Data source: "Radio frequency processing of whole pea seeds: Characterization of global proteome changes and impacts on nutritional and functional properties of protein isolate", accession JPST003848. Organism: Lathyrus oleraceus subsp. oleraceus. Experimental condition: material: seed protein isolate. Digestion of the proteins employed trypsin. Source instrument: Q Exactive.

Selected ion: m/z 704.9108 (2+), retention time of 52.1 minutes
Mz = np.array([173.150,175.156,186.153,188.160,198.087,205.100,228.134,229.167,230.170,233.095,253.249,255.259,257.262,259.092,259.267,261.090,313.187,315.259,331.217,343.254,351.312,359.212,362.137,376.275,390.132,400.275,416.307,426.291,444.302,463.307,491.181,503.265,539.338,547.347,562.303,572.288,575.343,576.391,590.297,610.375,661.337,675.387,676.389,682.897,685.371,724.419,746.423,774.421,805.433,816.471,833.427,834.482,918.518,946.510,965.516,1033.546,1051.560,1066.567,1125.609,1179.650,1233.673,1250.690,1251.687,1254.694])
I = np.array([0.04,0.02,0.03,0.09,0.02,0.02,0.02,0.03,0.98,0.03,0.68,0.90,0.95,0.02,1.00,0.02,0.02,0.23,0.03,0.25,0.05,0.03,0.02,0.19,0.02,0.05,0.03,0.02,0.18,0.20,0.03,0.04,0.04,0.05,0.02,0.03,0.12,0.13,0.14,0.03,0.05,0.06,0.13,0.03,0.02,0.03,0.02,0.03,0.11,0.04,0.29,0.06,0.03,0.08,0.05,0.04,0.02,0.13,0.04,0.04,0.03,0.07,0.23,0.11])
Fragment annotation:
376.275  y1
463.307  y2
576.391  y3
834.482  y5
965.516  y6
1066.567  y7
343.254  b1
444.302  b2
575.343  b3
833.427  b5
946.510  b6
1033.546  b7
816.471  y5-H2O
426.291  b2-H2O
315.259  a1
416.307  a2
547.347  a3
805.433  a5
918.518  a6
362.137  TME internal
390.132  MEE internal
491.181  TMEE internal
230.170  tag ion
Best hit: (tmt)-LTMEEISK(tmt) - high
Modified residues: a TMT 6/10/11-plex tag on the N-terminus and a TMT 6/10/11-plex tag on K8; Formula: C56[13C]8H111N11[15N]2O19S; Matched intensity: 38%; Cleavages seen: 6 of 7; Precursor neutral mass: 1407.807 Da